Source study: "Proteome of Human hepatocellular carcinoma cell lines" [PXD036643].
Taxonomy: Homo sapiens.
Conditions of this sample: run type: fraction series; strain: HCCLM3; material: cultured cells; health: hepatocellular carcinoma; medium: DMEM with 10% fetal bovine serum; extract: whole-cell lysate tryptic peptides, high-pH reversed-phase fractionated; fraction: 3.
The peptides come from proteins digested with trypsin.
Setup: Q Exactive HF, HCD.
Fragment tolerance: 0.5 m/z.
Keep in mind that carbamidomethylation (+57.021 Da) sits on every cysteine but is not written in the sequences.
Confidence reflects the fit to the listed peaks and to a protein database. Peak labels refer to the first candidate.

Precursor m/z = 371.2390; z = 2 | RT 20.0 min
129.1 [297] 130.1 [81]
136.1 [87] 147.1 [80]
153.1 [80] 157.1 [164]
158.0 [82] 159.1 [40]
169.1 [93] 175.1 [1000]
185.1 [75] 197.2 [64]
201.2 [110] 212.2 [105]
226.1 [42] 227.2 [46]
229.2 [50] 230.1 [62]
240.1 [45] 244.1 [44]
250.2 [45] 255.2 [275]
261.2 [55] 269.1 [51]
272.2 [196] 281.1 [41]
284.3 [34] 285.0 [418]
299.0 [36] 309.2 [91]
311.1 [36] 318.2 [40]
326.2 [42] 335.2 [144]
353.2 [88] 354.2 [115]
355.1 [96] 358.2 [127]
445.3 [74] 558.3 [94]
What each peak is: 175.1 (y1), 272.2 (y2), 229.2 (y4^2), 285.0 (b3), 157.1 (y1-H2O), 255.2 (y2-NH3), 311.1 (y3-H2O), 169.1 (b2-NH3)
Interpretation: KGVKGPR [35%] or anything else [65%]